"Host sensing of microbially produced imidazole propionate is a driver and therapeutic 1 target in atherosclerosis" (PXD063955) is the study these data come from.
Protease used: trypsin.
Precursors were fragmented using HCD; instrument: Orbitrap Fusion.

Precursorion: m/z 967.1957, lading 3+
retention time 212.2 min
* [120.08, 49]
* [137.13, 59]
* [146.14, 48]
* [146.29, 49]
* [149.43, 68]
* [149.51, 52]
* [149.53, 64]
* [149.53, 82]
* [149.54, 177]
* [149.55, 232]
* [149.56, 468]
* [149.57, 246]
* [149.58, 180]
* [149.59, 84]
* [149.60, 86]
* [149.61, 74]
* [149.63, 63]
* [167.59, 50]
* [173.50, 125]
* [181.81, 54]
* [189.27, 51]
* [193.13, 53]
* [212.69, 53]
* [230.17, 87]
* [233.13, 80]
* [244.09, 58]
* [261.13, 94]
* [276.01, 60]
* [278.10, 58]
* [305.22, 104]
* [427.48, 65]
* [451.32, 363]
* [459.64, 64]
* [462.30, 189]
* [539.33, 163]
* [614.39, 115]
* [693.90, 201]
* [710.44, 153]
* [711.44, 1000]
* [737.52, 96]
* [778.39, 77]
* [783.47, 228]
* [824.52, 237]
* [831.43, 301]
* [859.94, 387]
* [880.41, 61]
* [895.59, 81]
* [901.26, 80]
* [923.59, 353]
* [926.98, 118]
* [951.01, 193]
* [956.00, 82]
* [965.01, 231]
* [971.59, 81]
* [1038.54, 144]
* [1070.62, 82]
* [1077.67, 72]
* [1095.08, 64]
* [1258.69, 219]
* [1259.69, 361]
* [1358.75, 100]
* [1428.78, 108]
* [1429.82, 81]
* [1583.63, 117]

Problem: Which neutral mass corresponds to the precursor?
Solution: 2898.565 Da [(m/z − 1.00728) × 3].

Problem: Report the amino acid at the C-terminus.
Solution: Lysine [K].

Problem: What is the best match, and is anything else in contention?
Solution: (tmtpro)-K(tmtpro)GEPGPPDC(cam)DGPLFLPYK(tmtpro)
Assignment confidence: 90%

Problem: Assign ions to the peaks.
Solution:
451.32 y1
614.39 y2
711.44 y3
824.52 y4
971.59 y5
737.52 b1
923.59 b3
462.30 b3^2
539.33 b5^2
693.90 b8^2
831.43 b10^2
859.94 b11^2
965.01 b13^2
1038.54 b14^2
1095.08 b15^2
956.00 b13-H2O^2
895.59 a3
261.13 internal PY
120.08 imm(F)
305.22 whole tag

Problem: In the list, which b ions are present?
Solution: b1, b3, b5, b8, b10, b11, b13, b14 and b15.

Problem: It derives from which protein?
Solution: Ribosome-binding protein 1 (Rrbp1, Q99PL5), residues 837 to 854.

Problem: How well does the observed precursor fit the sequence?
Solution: The error is -4.1 ppm, given a calculated m/z of 967.1997.